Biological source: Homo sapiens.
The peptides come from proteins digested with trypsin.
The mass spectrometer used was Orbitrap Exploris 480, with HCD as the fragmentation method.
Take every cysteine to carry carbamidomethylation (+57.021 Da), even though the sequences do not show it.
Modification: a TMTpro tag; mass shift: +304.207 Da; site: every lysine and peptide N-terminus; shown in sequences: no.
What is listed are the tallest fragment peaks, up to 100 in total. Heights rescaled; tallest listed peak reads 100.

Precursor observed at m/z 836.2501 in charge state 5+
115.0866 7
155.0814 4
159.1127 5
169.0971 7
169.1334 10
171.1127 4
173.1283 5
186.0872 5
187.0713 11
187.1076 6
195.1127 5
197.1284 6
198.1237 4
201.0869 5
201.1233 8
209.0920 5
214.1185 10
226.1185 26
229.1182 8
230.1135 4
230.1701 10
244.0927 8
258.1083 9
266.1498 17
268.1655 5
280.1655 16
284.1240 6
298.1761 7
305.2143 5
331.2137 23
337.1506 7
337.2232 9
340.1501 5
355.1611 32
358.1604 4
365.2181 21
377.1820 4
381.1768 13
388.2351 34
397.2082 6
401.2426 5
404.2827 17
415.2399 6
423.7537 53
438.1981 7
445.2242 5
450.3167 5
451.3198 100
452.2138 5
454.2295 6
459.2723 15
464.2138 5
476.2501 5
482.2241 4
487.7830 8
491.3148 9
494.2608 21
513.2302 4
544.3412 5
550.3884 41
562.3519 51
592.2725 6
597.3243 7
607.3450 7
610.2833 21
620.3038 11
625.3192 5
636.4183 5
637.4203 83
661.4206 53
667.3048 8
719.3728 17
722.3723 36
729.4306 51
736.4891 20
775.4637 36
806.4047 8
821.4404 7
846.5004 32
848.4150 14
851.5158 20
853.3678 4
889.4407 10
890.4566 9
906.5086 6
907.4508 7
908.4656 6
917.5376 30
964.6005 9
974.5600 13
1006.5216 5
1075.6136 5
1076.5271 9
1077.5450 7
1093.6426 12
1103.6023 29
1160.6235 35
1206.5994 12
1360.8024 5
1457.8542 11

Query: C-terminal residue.
Lysine, i.e. K.

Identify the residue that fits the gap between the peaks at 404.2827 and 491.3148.
The step is 87.0321; serine (S) has residue mass 87.0320 and matches it.

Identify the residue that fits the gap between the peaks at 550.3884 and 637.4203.
The match is serine (S): gap 87.0319, residue mass 87.0320.

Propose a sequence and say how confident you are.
{"VSAVNAAGEGPPGETQPVTVAEPQEPPAVELDVSVK": "99%"}

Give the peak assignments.
- int. GP, 155.08
- int. VS-CO, 159.11
- int. PA, 169.10
- int. PV-CO, 169.13
- int. AV, 171.11
- int. VT-CO, 173.13
- int. NA, 186.09
- int. GE, 187.07
- int. VS, 187.11
- int. PP, 195.11
- int. PV, 197.13
- int. QP-CO, 198.12
- int. AE, 201.09
- int. VT, 201.12
- int. VN, 214.12
- int. QP, 226.12
- int. VE, 229.12
- int. TQ, 230.11
- int. GEG, 244.09
- int. QE, 258.11
- int. PPA, 266.15
- int. PAV, 268.17
- int. PVT-H2O, 280.17
- int. EGP, 284.12
- int. PVT, 298.18
- cleaved tag, 305.21
- int. EPQ-H2O, 337.15
- int. ELD-H2O, 340.15
- int. EPQ, 355.16
- int. ELD, 358.16
- int. PPAV, 365.22
- int. EGPP, 381.18
- int. VAEP, 397.21
- b_1, 404.28
- y_1, 451.32
- int. PQEP, 452.21
- int. PPGET, 482.22
- b_2, 491.31
- int. PPAVE, 494.26
- int. PGETQ, 513.23
- b_3-H2O, 544.34
- y_2, 550.39
- b_3, 562.35
- int. PVTVAE, 597.32
- int. PPAVEL, 607.35
- int. PPGETQ, 610.28
- int. PQEPPA, 620.30
- int. PAVELD, 625.32
- y_3, 637.42
- b_4, 661.42
- y_11++, 729.43
- y_4, 736.49
- b_5, 775.46
- b_6, 846.50
- y_5, 851.52
- y_14++, 906.51
- b_7, 917.54
- y_6, 964.60
- b_8, 974.56
- a_9, 1075.61
- y_7, 1093.64
- b_9, 1103.60
- b_10, 1160.62
- y_10, 1360.80
- y_11, 1457.85

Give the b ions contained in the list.
b1, b2, b3, b4, b5, b6, b7, b8, b9 and b10.

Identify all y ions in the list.
y1, y2, y3, y4, y5, y6, y7, y10, y11 and y14.

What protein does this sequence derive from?
Titin (TTN, Q8WZ42), residues 16003 to 16038.